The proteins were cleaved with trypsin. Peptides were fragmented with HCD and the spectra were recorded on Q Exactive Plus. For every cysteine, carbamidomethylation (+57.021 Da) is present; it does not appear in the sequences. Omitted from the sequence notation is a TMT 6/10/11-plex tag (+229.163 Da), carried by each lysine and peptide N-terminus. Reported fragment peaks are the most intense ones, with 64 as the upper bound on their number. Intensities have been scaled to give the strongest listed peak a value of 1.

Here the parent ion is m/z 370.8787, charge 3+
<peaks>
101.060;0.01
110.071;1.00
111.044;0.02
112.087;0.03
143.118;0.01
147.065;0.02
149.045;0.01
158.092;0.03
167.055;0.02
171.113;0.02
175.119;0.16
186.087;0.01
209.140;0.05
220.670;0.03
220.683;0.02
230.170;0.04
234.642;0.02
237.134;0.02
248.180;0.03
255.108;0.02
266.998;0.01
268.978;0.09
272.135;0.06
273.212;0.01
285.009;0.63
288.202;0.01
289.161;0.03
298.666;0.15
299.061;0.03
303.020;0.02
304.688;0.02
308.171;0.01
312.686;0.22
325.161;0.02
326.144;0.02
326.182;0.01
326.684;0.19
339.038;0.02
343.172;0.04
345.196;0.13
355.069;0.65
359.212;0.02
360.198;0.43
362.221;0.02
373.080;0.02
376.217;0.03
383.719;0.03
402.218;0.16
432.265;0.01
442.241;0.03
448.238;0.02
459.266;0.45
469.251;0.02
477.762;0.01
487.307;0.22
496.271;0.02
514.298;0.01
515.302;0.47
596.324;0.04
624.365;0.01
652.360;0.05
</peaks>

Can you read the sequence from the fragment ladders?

Charge 3+ and m/z 370.8787 put the neutral mass of the precursor at 1109.614 Da.

With water plus a proton (19.018) as the starting point, the y ladder from the C-terminus reads:
y1 175.119: +156.101 = R
y2 289.161: +114.042 = N
y3 360.198: +71.037 = A
y4 459.266: +99.068 = V
y5 596.324: +137.058 = H
Last y ion to MH+: 514.30 = tentatively E + R, or V + W, after taking off the terminal +229.16, order unknown

The b series is read from the N-terminus and starts from a proton (1.007):
b1 345.196: +344.189 = possibly D, after taking off the terminal +229.16
b2 402.218: +57.022 = G
b3 515.302: +113.084 = L/I
b4 652.360: +137.058 = H

Reading, N- to C-terminus: <gap 344.189>GLHVANR (unresolved stretches are given as masses). Each L may be isoleucine.

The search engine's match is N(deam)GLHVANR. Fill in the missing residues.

Gap 344.189 -> (tmt)-N(deam) (344.190)
Calculated mass 1109.614 Da; observed 1109.614 Da.

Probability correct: 0.99
Fragment assignments:
- 110.071: immonium H
- 515.302: b3
- 459.266: y4
- 360.198: y3
- 487.307: a3
- 326.684: b4++
- 175.119: y1
- 402.218: b2
- 298.666: y5++
- 345.196: b1
- 272.135: y2-NH3
- 209.140: internal HV-CO
- 652.360: b4
- 343.172: y3-NH3
- 596.324: y5
- 230.170: tag ion
- 158.092: y1-NH3
- 289.161: y2
- 112.087: immonium R-NH3
- 442.241: y4-NH3
- 383.719: y7++
- 376.217: b5++
- 237.134: internal HV
- 171.113: internal GL
- 308.171: internal GLH
- 186.087: internal AN
- 143.118: internal GL-CO
- 624.365: a4